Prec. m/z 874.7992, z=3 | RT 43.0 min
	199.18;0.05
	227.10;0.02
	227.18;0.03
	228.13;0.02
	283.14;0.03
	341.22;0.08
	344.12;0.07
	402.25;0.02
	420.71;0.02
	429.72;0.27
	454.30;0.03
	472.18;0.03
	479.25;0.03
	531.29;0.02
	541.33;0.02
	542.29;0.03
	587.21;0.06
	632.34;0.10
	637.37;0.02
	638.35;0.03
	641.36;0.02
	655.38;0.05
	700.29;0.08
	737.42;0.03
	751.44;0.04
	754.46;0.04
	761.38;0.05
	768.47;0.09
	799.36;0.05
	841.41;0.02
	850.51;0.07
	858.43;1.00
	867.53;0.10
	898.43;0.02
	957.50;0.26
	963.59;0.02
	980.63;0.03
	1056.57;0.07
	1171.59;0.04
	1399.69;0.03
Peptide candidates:
#1 IINLSNLVIDGAGGNDVVPETENLR (confidence 99%)
Mods: none
Calculated monoisotopic mass: 2621.3661 Da
Cleavages seen: 16 of 24
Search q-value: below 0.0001
From protein: RagB/SusD domain-containing protein (Celly_0666, F0RB99)
Position in protein: 126-150
Stretches of unproven order: I9-A12, G13-N15, N23-R25
Peak labels: y7 858.43 | y7^2 429.72 | y8 957.50 | b8 867.53 | y5 632.34 | b7 768.47 | b3 341.22 | b8-17 850.51 | GGND internal 344.12 | y9 1056.57 | y6 761.38 | b6 655.38 | a2 199.18 | b7-17 751.44 | y10 1171.59 | b2 227.18 | b4 454.30 | b6-17 638.35 | y8^2 479.25 | y13 1399.69 | IN internal 228.13 | PE internal 227.10 | y7-18^2 420.71 | y3 402.25 | y4 531.29 | y7-17 841.41 | b5 541.33 | b9-17 963.59 | b6-18 637.37

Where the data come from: The study's record names Cellulophaga lytica and Pseudosulfitobacter pseudonitzschiae. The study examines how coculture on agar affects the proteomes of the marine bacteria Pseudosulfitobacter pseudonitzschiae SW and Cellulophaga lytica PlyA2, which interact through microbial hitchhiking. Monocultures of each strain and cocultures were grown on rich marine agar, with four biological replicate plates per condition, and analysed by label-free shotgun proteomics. Sample conditions: material: cells from agar colonies; medium: RMAR agar (1.2% agar). Protease: trypsin. Data were collected with HCD fragmentation on Orbitrap Exploris 480.